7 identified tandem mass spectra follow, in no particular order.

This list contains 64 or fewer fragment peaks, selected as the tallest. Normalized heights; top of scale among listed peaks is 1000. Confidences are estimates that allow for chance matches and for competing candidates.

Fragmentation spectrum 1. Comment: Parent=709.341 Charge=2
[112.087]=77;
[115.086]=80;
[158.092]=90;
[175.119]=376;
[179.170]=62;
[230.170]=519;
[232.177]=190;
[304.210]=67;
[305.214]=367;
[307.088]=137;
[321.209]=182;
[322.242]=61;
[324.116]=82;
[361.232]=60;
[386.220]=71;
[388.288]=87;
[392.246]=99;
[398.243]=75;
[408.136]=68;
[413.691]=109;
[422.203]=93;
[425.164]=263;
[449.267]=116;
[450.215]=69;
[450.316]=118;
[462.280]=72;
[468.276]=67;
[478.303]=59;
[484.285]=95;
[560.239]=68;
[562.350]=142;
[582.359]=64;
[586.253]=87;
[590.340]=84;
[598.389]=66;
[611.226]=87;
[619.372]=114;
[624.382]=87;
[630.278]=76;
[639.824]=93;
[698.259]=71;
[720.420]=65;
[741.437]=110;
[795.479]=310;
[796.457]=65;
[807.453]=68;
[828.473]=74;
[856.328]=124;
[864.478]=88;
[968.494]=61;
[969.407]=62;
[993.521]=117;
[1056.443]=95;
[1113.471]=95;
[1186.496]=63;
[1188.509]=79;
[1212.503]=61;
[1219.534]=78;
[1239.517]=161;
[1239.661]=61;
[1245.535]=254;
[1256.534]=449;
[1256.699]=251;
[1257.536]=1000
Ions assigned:
| m/z | ion |
|---|---|
| 175.119 | y_1 +R |
| 324.116 | y_2 +C[+45.9877] |
| 425.164 | y_3 +T |
| 611.226 | y_5 +GE |
| 698.259 | y_6 +S |
| 856.328 | y_8 +GT |
| 969.407 | y_9 +L |
| 1056.443 | y_10 +S |
| 449.267 | b_2 +[+304.2071]-GS |
| 562.350 | b_3 +L |
| 619.372 | b_4 +G |
| 720.420 | b_5 +T |
| 807.453 | b_6 +S |
| 864.478 | b_7 +G |
| 993.521 | b_8 +E |
| 158.092 | y_1-17 |
| 307.088 | y_2-17 |
| 408.136 | y_3-17 |
| 112.087 | R-17 immonium |
| 305.214 | intact tag |
Proposed peptide: [+304.2071]-GSLGTSGETC[+45.9877]R [highly likely]
Measured neutral mass: 1416.667 Da

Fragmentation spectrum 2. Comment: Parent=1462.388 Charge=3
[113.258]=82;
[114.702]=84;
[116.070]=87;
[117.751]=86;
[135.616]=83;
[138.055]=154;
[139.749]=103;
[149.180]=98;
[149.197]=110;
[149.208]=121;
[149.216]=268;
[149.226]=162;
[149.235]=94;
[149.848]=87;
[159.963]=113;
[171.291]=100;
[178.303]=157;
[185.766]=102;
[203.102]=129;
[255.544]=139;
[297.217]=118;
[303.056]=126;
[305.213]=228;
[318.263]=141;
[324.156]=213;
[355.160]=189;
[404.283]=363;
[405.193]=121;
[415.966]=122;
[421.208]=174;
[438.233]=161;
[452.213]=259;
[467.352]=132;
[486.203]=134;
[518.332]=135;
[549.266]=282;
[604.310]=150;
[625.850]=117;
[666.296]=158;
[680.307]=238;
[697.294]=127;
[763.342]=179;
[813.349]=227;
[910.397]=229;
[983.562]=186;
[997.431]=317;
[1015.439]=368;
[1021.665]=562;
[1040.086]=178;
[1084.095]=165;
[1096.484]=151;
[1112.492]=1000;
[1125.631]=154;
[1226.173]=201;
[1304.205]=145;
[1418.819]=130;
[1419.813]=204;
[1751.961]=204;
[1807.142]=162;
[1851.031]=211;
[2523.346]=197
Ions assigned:
| m/z | ion |
|---|---|
| 116.070 | y_1 +P |
| 203.102 | y_2 +S |
| 1015.439 | y_9 |
| 1112.492 | y_10 +P |
| 404.283 | b_1 +[TMTpro]-V |
| 518.332 | b_3 +GG |
| 1021.665 | b_5 +AK[TMTpro] |
| 1418.819 | b_10 |
| 1751.961 | b_13 +FGE |
| 1851.031 | b_14 +V |
| 1226.173 | b_20(2+) |
| 997.431 | y_9-18 |
| 324.156 | int(EPP) |
| 355.160 | int(PEQ) |
| 421.208 | int(EPPP) |
| 452.213 | int(PPEQ) |
| 486.203 | int(PEQM) |
| 549.266 | int(PPPEQ) |
| 680.307 | int(PPPEQM) |
| 305.213 | intact tag |
| 1419.813 | b_10 iso1 |
Proposed peptide: [TMTpro]-VGGAK[TMTpro]PAGGDFGEVLNSTANATSTMTTEPPPEQMTESP [highly likely]
Formula: C174[13C]14H300N44[15N]4O67S2; Calculated mass: 4384.1336 Da; Measured neutral mass: 4384.142 Da

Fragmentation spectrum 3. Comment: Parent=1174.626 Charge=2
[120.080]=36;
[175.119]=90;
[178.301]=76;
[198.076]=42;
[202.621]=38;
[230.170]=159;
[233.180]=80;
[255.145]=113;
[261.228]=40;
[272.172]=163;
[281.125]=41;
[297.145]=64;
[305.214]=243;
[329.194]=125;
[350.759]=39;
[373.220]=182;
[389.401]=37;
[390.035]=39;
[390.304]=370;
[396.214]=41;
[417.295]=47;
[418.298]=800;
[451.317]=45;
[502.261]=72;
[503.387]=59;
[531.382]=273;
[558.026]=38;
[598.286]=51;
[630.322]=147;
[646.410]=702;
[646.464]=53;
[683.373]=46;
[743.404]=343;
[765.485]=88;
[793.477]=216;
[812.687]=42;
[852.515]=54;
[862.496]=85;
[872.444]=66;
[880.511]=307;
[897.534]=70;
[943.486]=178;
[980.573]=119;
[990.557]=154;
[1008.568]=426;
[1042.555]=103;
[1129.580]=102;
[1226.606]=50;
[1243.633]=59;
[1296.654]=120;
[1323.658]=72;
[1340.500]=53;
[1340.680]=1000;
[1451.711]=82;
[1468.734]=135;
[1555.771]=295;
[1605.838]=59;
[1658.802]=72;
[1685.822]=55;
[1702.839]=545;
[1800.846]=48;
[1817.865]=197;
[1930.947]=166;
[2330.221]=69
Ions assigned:
| m/z | ion |
|---|---|
| 175.119 | y_1 +R |
| 272.172 | y_2 +P |
| 373.220 | y_3 +T |
| 502.261 | y_4 +E |
| 630.322 | y_5 +Q |
| 743.404 | y_6 +L |
| 872.444 | y_7 +E |
| 943.486 | y_8 +A |
| 1042.555 | y_9 +V |
| 1129.580 | y_10 +S |
| 1243.633 | y_11 +N |
| 1340.680 | y_12 +P |
| 1468.734 | y_13 +Q |
| 1555.771 | y_14 +S |
| 1702.839 | y_15 +F |
| 1817.865 | y_16 +D |
| 1930.947 | y_17 +L |
| 418.298 | b_1 +[TMTpro]-L |
| 531.382 | b_2 +L |
| 646.410 | b_3 +D |
| 793.477 | b_4 +F |
| 880.511 | b_5 +S |
| 1008.568 | b_6 +Q |
| 1605.838 | b_12 |
| 255.145 | y_2-17 |
| 1226.606 | y_11-17 |
| 1323.658 | y_12-17 |
| 1451.711 | y_13-17 |
| 1685.822 | y_15-17 |
| 1800.846 | y_16-17 |
| 862.496 | b_5-18 |
| 990.557 | b_6-18 |
| 390.304 | a_1 |
| 503.387 | a_2 |
| 765.485 | a_4 |
| 852.515 | a_5 |
| 980.573 | a_6 |
| 598.286 | int(PNSVAE) |
| 120.080 | F immonium |
| 305.214 | intact tag |
Proposed peptide: [TMTpro]-LLDFSQPNSVAELQETPR [almost certain]
Formula: C97[13C]7H167N25[15N]2O34; Calculated mass: 2347.2344 Da; Measured neutral mass: 2347.237 Da

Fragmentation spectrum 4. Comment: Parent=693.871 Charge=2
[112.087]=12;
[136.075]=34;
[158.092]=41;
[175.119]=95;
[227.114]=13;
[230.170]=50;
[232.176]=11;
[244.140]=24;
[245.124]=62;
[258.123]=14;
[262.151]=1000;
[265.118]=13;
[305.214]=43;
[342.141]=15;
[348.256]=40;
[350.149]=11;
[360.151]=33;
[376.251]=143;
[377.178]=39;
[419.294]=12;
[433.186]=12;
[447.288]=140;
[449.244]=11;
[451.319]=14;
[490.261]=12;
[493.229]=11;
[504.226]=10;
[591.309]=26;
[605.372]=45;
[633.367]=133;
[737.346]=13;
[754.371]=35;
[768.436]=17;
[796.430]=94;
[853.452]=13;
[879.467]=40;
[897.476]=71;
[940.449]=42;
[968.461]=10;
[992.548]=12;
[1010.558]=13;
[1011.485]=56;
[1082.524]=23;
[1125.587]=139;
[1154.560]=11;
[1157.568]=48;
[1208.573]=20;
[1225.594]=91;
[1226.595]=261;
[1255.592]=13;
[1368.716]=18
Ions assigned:
| m/z | ion |
|---|---|
| 175.119 | y_1 +R |
| 262.151 | y_2 +S |
| 377.178 | y_3 +D |
| 490.261 | y_4 +I |
| 591.309 | y_5 +T |
| 754.371 | y_6 +Y |
| 940.449 | y_7 +W |
| 1011.485 | y_8 +A |
| 376.251 | b_1 +[TMTpro]-A |
| 447.288 | b_2 +A |
| 633.367 | b_3 +W |
| 796.430 | b_4 +Y |
| 897.476 | b_5 +T |
| 1010.558 | b_6 +I |
| 1125.587 | b_7 +D |
| 158.092 | y_1-17 |
| 244.140 | y_2-18 |
| 245.124 | y_2-17 |
| 360.151 | y_3-17 |
| 737.346 | y_6-17 |
| 879.467 | b_5-18 |
| 992.548 | b_6-18 |
| 348.256 | a_1 |
| 419.294 | a_2 |
| 605.372 | a_3 |
| 768.436 | a_4 |
| 258.123 | int(AW) |
| 265.118 | int(YT) |
| 350.149 | int(WY) |
| 493.229 | int(YTID) |
| 112.087 | R-17 immonium |
| 136.075 | Y immonium |
| 305.214 | intact tag |
Proposed peptide: [TMTpro]-AAWYTIDSR [almost certain]
Formula: C57[13C]7H96N14[15N]2O18; Calculated mass: 1385.7264 Da; Measured neutral mass: 1385.727 Da

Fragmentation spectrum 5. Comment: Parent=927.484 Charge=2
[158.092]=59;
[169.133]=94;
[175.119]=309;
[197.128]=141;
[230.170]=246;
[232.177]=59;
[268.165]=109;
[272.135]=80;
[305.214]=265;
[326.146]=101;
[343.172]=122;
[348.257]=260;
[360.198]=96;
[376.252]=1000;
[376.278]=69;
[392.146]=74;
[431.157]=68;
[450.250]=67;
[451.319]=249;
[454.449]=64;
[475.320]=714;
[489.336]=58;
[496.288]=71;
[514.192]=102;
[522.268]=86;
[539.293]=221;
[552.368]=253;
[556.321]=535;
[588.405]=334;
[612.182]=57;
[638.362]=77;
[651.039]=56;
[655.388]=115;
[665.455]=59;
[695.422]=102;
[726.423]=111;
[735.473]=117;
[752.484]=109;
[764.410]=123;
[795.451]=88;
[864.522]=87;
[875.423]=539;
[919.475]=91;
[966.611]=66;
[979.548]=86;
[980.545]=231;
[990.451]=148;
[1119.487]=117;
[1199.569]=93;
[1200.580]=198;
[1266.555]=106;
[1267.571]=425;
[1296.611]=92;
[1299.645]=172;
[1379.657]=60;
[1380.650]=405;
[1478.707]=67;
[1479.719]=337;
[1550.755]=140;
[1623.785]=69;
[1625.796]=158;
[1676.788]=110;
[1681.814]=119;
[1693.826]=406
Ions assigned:
| m/z | ion |
|---|---|
| 175.119 | y_1 +R |
| 360.198 | y_3 +AN |
| 556.321 | y_5 +PV |
| 655.388 | y_6 +V |
| 726.423 | y_7 +A |
| 875.423 | y_8 +C[+45.9877] |
| 990.451 | y_9 +D |
| 1119.487 | y_10 +E |
| 1266.555 | y_11 +F |
| 1379.657 | y_12 +I |
| 1478.707 | y_13 +V |
| 376.252 | b_1 +[+304.2071]-A |
| 475.320 | b_2 +V |
| 588.405 | b_3 +I |
| 735.473 | b_4 +F |
| 864.522 | b_5 +E |
| 979.548 | b_6 +D |
| 1199.569 | b_8 +C[+45.9877]A |
| 158.092 | y_1-17 |
| 272.135 | y_2-17 |
| 343.172 | y_3-17 |
| 539.293 | y_5-17 |
| 638.362 | y_6-17 |
| 348.257 | a_1 |
| 169.133 | int(VP-28) |
| 197.128 | int(VP) |
| 268.165 | int(AVP) |
| 392.146 | int(FED) |
| 305.214 | intact tag |
Proposed peptide: [+304.2071]-AVIFEDC[+45.9877]AVPVANR [highly likely]
Measured neutral mass: 1852.953 Da

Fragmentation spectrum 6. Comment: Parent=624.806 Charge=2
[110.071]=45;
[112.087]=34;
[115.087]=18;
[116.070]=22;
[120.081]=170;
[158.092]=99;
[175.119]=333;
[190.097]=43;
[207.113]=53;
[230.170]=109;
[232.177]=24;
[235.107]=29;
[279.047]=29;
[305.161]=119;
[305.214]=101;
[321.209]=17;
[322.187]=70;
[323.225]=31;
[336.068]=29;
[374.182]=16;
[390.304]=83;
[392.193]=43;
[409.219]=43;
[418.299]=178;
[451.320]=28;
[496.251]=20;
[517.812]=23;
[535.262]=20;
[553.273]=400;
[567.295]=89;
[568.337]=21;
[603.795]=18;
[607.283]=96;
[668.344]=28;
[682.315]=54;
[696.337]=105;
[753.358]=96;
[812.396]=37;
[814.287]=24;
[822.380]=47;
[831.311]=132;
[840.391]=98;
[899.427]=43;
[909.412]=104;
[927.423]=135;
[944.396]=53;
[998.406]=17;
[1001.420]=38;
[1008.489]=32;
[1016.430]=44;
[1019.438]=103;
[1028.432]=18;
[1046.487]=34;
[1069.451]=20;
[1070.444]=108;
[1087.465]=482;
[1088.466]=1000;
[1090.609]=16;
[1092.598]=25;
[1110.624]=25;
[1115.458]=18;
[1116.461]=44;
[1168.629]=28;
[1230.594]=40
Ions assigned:
| m/z | ion |
|---|---|
| 175.119 | y_1 +R |
| 322.187 | y_2 +F |
| 409.219 | y_3 +S |
| 496.251 | y_4 +S |
| 553.273 | y_5 +G |
| 682.315 | y_6 +E |
| 831.311 | y_7 +C[+45.9877] |
| 418.299 | b_1 +[+304.2071]-L |
| 567.295 | b_2 +C[+45.9877] |
| 696.337 | b_3 +E |
| 753.358 | b_4 +G |
| 840.391 | b_5 +S |
| 927.423 | b_6 +S |
| 158.092 | y_1-17 |
| 305.161 | y_2-17 |
| 392.193 | y_3-17 |
| 535.262 | y_5-18 |
| 814.287 | y_7-17 |
| 822.380 | b_5-18 |
| 909.412 | b_6-18 |
| 390.304 | a_1 |
| 668.344 | a_3 |
| 812.396 | a_5 |
| 899.427 | a_6 |
| 207.113 | int(SF-28) |
| 235.107 | int(SF) |
| 279.047 | int(C[+45.9877]E) |
| 336.068 | int(C[+45.9877]EG) |
| 112.087 | R-17 immonium |
| 120.081 | F immonium |
| 305.214 | intact tag |
Proposed peptide: [+304.2071]-LC[+45.9877]EGSSFR [highly likely]
Measured neutral mass: 1247.597 Da

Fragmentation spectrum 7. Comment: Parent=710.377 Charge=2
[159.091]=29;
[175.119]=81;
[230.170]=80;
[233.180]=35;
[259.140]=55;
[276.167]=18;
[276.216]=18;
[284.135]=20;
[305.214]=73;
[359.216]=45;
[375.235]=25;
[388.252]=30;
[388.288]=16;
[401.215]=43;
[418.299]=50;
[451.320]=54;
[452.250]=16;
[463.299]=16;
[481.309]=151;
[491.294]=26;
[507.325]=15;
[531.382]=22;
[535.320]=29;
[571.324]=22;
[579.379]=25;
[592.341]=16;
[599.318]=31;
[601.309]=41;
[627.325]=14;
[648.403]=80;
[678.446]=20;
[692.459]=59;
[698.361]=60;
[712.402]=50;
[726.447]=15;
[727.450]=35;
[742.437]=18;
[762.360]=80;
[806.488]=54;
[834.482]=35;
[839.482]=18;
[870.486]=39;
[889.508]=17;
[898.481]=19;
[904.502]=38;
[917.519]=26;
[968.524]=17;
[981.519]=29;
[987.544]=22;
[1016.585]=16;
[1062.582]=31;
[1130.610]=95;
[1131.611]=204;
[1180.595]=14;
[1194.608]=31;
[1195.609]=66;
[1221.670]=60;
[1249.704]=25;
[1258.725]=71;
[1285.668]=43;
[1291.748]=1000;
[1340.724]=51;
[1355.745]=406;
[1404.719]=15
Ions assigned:
| m/z | ion |
|---|---|
| 175.119 | y_1 +R |
| 276.167 | y_2 +T |
| 375.235 | y_3 +V |
| 452.250 | b_1 +[TMTpro]-M[Oxidation] |
| 599.318 | b_2 +F |
| 712.402 | b_3 +L |
| 898.481 | b_4 +W |
| 259.140 | y_2-17 |
| 904.502 | y_7-64 |
| 535.320 | b_2-64 |
| 648.403 | b_3-64 |
| 834.482 | b_4-64 |
| 981.519 | b_5-64 |
| 571.324 | a_2 |
| 870.486 | a_4 |
| 159.091 | W immonium |
| 305.214 | intact tag |
Proposed peptide: [TMTpro]-M[Oxidation]FLWM[Oxidation]VTR [highly likely]
Formula: C59[13C]7H103N13[15N]2O15S2; Calculated mass: 1418.7375 Da; Measured neutral mass: 1418.739 Da

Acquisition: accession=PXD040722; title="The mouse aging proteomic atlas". The sample was taken from Mus musculus. Digestion of the proteins employed trypsin. Instrument: Orbitrap Fusion Lumos.